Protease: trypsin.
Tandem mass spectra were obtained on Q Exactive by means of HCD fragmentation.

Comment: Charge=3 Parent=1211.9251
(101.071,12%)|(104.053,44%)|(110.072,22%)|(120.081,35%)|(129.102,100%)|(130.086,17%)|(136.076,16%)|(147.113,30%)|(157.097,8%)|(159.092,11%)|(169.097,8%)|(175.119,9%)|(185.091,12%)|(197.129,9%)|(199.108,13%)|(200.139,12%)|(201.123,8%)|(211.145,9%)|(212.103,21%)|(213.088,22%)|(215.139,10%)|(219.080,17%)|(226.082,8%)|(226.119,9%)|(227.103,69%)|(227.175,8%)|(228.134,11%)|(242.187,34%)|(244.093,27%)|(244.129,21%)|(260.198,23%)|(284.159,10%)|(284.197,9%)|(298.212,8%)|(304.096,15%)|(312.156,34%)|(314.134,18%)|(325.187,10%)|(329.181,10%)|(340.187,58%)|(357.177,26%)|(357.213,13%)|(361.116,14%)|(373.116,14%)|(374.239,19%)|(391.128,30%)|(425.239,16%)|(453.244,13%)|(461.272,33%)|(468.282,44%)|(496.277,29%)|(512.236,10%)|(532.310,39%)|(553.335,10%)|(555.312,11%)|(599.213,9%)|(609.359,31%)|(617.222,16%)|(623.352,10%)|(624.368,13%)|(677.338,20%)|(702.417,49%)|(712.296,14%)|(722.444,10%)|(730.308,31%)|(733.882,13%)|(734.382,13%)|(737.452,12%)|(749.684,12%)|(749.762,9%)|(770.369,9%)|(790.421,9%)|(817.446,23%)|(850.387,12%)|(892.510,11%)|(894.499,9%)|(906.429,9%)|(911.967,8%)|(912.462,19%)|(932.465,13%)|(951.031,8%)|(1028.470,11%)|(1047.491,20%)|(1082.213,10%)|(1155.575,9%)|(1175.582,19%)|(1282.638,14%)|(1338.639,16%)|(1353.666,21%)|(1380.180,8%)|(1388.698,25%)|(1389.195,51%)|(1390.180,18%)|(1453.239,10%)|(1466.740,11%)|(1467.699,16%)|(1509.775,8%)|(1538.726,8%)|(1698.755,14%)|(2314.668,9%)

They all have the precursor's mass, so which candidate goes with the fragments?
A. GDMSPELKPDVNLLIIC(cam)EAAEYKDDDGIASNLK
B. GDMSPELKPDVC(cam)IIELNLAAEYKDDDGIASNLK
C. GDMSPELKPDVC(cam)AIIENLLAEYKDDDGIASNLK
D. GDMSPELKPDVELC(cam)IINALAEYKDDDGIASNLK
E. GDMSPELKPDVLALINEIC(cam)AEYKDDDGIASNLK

Select E (GDMSPELKPDVLALINEIC(cam)AEYKDDDGIASNLK). How many b and y ions does each candidate match? 20 for A, 19 for B, 19 for C, 19 for D and 27 for E.

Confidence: 0.99
Identified fragments:
104.053 imm. M
129.102 y1-H2O
130.086 y1-NH3
136.076 imm. Y
147.113 y1
242.187 y2-H2O
260.198 y2
284.197 int. VLA
298.212 int. LAL
304.096 b3
312.156 int. PDV
314.134 int. SPE
329.181 int. GIAS
340.187 int. PEL
357.177 int. INE
357.213 y3-NH3
361.116 int. C(cam)AE
373.116 b4-H2O
374.239 y3
391.128 b4
425.239 int. PDVL
461.272 y4
468.282 int. PELK
496.277 int. PDVLA
532.310 y5
599.213 b6-H2O
609.359 int. PDVLAL
617.222 b6
677.338 b13(2+)
702.417 y7
712.296 b7-H2O
730.308 b7
733.882 b14(2+)
734.382 b14(2+)+i
790.421 b15(2+)
817.446 y8
906.429 y16(2+)
911.967 b17(2+)
932.465 y9
1047.491 y10
1175.582 y11
1282.638 b12
1338.639 y12
1353.666 b13
1380.180 y25-NH3(2+)
1388.698 y25(2+)
1389.195 y25(2+)+i
1466.740 b14
1467.699 y13
1538.726 y14
1698.755 y15